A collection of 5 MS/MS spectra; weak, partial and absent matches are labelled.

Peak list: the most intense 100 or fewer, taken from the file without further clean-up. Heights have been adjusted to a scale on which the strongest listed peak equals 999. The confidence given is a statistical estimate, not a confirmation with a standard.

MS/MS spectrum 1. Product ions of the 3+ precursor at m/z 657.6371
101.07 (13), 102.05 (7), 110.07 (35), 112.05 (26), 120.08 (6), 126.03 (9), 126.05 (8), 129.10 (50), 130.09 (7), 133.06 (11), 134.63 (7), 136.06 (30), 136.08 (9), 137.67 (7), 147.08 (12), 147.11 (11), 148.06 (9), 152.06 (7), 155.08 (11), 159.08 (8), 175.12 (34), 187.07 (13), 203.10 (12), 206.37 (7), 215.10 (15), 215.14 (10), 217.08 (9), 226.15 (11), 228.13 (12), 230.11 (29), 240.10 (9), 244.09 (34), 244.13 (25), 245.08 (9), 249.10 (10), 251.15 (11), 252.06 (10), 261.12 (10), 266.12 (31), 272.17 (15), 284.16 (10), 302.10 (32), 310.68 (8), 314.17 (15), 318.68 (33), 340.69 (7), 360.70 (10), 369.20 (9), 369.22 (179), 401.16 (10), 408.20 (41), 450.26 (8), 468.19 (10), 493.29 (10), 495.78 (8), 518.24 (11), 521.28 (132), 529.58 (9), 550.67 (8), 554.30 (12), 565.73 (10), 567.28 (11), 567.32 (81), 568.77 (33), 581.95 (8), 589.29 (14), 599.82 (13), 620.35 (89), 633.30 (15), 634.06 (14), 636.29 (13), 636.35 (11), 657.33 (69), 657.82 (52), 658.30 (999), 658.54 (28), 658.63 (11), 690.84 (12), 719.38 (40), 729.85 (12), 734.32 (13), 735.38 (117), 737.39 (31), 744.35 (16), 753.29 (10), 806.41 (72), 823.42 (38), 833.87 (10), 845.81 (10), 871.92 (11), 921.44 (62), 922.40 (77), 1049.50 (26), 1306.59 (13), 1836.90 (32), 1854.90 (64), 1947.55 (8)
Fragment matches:
175.12 → y1 +R
272.17 → y2 +P
369.22 → y3 +P
567.32 → y5 +PT
284.16 → y5^2
734.32 → y6 +S(ph)
922.40 → y8 +ST
266.12 → b2 +HQ
408.20 → b4 +AA
521.28 → b5 +I
620.35 → b6 +V
310.68 → b6^2
735.38 → b7 +D
806.41 → b8 +A
921.44 → b9 +D
1049.50 → b10 +Q
568.77 → b11^2 +S
636.35 → y6-98
318.68 → y6-98^2
737.39 → y7-98
369.20 → y7-98^2
249.10 → b2-17
1306.59 → b13-98
493.29 → a5
159.08 → int. DA-28
187.07 → int. DA
215.10 → int. VD
244.09 → int. DQ
302.10 → int. DAD
401.16 → int. VDAD
101.07 → imm Q
110.07 → imm H
Sequence: HQAAIVDADQSTS(ph)PTPPR [99%]
Monoisotopic mass: 1969.8895 Da
Share of listed intensity explained: 39%
Backbone bonds with an ion: 14 of 17
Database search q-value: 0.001
Neutral mass: 1969.889 Da

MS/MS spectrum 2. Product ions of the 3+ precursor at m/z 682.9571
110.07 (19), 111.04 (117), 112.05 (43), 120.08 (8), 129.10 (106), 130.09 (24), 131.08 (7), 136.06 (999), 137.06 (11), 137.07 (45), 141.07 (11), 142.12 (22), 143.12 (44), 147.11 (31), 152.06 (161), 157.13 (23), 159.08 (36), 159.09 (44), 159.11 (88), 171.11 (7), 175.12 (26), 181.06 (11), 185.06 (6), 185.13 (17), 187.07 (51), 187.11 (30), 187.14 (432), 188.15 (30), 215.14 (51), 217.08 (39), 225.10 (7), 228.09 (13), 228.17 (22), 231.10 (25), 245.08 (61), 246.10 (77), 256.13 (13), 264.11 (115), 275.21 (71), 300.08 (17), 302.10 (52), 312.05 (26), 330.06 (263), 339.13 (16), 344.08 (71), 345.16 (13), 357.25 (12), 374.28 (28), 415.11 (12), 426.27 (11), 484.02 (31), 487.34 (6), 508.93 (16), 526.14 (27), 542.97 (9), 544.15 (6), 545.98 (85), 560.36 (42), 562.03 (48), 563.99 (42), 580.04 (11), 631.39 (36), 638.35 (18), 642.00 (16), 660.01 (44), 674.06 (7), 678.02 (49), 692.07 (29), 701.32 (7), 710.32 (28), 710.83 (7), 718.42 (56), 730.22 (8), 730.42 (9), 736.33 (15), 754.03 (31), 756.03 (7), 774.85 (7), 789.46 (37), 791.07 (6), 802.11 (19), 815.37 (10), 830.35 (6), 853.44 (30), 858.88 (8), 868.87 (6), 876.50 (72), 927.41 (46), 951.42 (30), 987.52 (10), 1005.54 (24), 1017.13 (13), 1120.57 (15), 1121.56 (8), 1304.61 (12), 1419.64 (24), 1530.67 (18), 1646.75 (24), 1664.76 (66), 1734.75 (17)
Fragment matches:
147.11 → y1 +K
275.21 → y2 +K
374.28 → y3 +V
560.36 → y4 +W
631.39 → y5 +A
718.42 → y6 +S
789.46 → y7 +A
876.50 → y8 +S
1005.54 → y9 +E
1120.57 → y10 +D
215.14 → b2 +TL
129.10 → y1-18
130.09 → y1-17
357.25 → y3-17
987.52 → y9-18
1304.61 → y12-98
1419.64 → y13-98
710.32 → y13-98^2
774.85 → y14-98^2
1734.75 → y16-98
187.14 → a2
345.16 → int. SAW
159.09 → imm W
188.15 → a2+i
710.83 → y13-98^2+i
Sequence: TLGEEDS(ph)DDESASAWVKK [99%]
Monoisotopic mass: 2045.8467 Da
Share of listed intensity explained: 26%
Backbone bonds with an ion: 11 of 17
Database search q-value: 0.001
Neutral mass: 2045.849 Da

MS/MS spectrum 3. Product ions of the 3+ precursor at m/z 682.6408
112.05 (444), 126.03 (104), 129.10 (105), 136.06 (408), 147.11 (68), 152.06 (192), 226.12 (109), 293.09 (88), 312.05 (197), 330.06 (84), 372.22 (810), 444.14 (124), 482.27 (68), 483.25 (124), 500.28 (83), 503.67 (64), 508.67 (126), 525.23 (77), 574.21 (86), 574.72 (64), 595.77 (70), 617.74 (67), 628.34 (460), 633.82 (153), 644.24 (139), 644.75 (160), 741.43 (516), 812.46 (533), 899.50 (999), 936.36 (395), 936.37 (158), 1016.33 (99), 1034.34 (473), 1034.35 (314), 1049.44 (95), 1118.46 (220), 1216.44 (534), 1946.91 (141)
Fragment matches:
147.11 → y1 +K
372.22 → y3 +PQ
500.28 → y4 +Q
628.34 → y5 +Q
741.43 → y6 +L
812.46 → y7 +A
899.50 → y8 +S
1034.34 → b8
574.21 → b9^2 +L
617.74 → b10^2 +S
129.10 → y1-18
482.27 → y4-18
483.25 → y4-17
444.14 → b7-18^2
936.36 → b8-98
1016.33 → b8-18
508.67 → b8-18^2
1049.44 → b9-98
525.23 → b9-98^2
1216.44 → b10-18
644.24 → b11-18^2
226.12 → int. QP
644.75 → b11-18^2+i
Sequence: NFHHS(ph)DSELSALQQPQK [90%]; or NFHHSDS(ph)ELSALQQPQK [5%]
Positional isomers that this scan does not fully resolve.
Monoisotopic mass: 2044.9004 Da
Share of listed intensity explained: 70%
Backbone bonds with an ion: 8 of 16
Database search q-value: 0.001
Neutral mass: 2044.901 Da

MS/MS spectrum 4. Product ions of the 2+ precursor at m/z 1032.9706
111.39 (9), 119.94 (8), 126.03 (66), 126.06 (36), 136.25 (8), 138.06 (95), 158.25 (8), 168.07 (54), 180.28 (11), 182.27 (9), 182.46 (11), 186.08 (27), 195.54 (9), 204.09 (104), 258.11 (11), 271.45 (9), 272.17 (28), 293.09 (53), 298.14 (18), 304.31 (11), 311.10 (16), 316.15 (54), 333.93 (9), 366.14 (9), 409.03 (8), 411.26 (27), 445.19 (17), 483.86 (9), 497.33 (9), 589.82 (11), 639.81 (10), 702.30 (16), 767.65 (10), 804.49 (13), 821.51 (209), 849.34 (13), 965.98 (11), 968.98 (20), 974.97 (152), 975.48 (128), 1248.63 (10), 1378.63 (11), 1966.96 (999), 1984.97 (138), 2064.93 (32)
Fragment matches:
272.17 → y2 +PR
821.51 → y7
316.15 → b3 +(ac)-SSV
445.19 → b4 +E
702.30 → b6 +QE
804.49 → y7-17
589.82 → y11-98^2
298.14 → b3-18
2064.93 → p
Sequence: (ac)-SSVEQESSSNS(ph)PPAKRPR [70%]; or (ac)-SSVEQESS(ph)SNSPPAKRPR [10%]; or (ac)-SSVEQESSS(ph)NSPPAKRPR [10%]
Positional isomers that this scan does not fully resolve.
Neutral mass: 2063.927 Da

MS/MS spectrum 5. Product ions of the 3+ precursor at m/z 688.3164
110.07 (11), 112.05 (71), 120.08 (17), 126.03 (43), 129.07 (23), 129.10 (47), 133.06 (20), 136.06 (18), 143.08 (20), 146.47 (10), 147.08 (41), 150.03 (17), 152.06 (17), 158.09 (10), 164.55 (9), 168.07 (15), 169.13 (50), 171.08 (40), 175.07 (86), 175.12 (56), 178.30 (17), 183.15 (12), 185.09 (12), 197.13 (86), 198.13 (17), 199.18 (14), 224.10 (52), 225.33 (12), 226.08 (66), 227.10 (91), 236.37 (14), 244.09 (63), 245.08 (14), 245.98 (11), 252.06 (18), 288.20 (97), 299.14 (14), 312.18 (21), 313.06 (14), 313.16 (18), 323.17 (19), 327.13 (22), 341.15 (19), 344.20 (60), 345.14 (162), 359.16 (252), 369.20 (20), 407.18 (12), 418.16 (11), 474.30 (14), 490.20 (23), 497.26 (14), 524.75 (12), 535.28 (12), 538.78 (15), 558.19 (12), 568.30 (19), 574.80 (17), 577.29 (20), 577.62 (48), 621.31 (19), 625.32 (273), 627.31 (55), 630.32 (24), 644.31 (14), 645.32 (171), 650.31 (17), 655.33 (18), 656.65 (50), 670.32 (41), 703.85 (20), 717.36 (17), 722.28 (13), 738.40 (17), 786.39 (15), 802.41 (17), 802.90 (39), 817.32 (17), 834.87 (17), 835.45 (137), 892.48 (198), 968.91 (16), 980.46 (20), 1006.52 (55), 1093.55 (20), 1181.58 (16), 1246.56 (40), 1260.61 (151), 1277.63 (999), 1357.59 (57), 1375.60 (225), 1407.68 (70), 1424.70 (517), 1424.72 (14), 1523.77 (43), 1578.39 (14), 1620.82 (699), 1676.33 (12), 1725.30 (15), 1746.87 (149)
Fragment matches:
175.12 → y1 +R
312.18 → y2 +H
369.20 → y3 +G
497.26 → y4 +Q
568.30 → y5 +A
625.32 → y6 +G
313.16 → y6^2
738.40 → y7 +I
835.45 → y8 +P
892.48 → y9 +G
1006.52 → y10 +N
1093.55 → y11 +S
1277.63 → y13 +PS
1424.70 → y14 +F
1523.77 → y15 +V
1620.82 → y16 +P
175.07 → b2 +SS
158.09 → y1-17
1260.61 → y13-17
630.32 → y13-18^2
1407.68 → y14-17
703.85 → y14-18^2
244.09 → b3-98
345.14 → b4-98
147.08 → a2
129.07 → int. GA
169.13 → int. PV-28
185.09 → int. PS
197.13 → int. PV
344.20 → int. PVF
110.07 → imm H
120.08 → imm F
198.13 → int. PV+i
Sequence: SSS(ph)TPVFPSSNGPIGAQGHR [55%]; or SSST(ph)PVFPSSNGPIGAQGHR [35%]
Positional isomers that this scan does not fully resolve.
Neutral mass: 2061.927 Da

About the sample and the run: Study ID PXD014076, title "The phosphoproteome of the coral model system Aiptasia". Material from Exaiptasia diaphana was analysed. The enzyme used for digestion was trypsin. Fragment peaks have been charge-reduced to 1+ wherever their charge could be determined.